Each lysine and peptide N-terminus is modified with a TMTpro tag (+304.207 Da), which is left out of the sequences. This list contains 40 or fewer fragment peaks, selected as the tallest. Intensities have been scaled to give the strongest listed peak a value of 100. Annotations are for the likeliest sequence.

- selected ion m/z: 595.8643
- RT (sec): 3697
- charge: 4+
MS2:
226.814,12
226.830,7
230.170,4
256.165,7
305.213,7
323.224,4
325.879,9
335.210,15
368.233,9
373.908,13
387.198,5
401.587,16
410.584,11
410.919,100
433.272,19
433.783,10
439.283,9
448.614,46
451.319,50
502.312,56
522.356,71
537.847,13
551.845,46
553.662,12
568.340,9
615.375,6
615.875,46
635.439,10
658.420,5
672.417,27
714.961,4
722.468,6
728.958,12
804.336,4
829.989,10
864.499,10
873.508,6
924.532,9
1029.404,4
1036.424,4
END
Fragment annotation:
451.319	y1
522.356	y2
635.439	y3
722.468	y4
924.532	y6
433.783	b2(2+)
502.312	b3(2+)
335.210	b3(3+)
551.845	b4(2+)
368.233	b4(3+)
615.875	b5(2+)
410.919	b5(3+)
672.417	b6(2+)
448.614	b6(3+)
728.958	b7(2+)
829.989	b9(2+)
553.662	b9(3+)
873.508	b10(2+)
864.499	b10-H2O(2+)
305.213	tag ion
Top candidate: KEHVQLLSDSLAK
Probability: 99%
Modified residues: only the fixed ones; Elemental formula: C88[13C]21H185N21[15N]6O30; Precursor mass error: -1.1 ppm; Backbone bonds with an ion: 10 of 12; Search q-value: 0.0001; Taxon: Bdellovibrio bacteriovorus; Stretches of unproven order: K1-E2, S8-D9

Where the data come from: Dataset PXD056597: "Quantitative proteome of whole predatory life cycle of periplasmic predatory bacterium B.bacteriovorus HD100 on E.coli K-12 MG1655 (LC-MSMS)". The sample comes from Bdellovibrio bacteriovorus HD100. Sample conditions: strain: HD100 and K-12 MG1655; material: cell pellet; genotype: wild type; medium: Ca/HEPES buffer. The sample was digested using trypsin. Data acquired on Orbitrap Fusion Lumos.